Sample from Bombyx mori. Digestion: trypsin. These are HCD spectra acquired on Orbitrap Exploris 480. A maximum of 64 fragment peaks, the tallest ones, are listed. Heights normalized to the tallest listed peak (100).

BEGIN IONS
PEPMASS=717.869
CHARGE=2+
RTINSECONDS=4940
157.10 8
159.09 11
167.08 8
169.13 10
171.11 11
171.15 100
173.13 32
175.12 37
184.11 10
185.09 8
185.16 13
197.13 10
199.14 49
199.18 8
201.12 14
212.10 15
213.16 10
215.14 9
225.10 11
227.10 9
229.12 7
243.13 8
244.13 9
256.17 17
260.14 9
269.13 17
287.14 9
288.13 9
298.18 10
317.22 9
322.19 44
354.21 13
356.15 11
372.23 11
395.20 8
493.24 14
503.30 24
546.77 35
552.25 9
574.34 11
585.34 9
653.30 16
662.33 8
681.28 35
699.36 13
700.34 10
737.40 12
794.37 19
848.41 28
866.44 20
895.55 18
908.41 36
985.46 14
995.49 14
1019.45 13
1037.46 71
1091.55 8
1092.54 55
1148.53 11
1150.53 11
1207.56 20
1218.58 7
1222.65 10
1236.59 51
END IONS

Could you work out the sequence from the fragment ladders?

The precursor is at m/z 717.869, its charge is 2+, and its neutral mass is 1433.723 Da.

Take water plus a proton (19.018) as the start and read the y series from the C-terminus:
y? 317.22: +298.20 = an unread stretch
y? 503.30: +186.08 = W
y? 574.34: +71.04 = A
y? 737.40: +163.06 = Y
y? 866.44: +129.04 = maybe E
y? 995.49: +129.05 = E
y? 1092.54: +97.05 = P
y? 1236.59: +144.05 = possibly G + S (order not shown)
Delta mass, final y ion to intact peptide (MH+): 198.14 = maybe V + V

b series read N-terminus first; origin at a proton (1.007):
b2 199.14: +198.13 = maybe V + V
b3 256.17: +57.03 = G

Between the cleavages of b 256.17 and y 1092.54, by the precursor mass: 87.03 = S

The steps fix {198.13}GSPE{129.04}YAW{298.20}, where a mass stands for residues that they leave open.

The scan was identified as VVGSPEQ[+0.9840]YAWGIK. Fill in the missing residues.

The gap of 198.13 is VV, calculated 198.137.
The gap of 129.04 is Q[+0.9840], calculated 129.043.
The gap of 298.20 is GIK, calculated 298.200.
Calculated mass 1433.719 Da; observed 1433.723 Da.

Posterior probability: 99%
Fragment ions: 171.15 (a2); 1092.54 (y9); 1236.59 (y11); 199.14 (b2); 546.77 (y9++); 503.30 (y4); 866.44 (y7); 256.17 (b3); 995.49 (y8); 737.40 (y6); 159.09 (immonium W); 574.34 (y5); 356.15 (internal PEQ[+0.9840]); 244.13 (internal VGS); 317.22 (y3); 1218.58 (y11-H2O)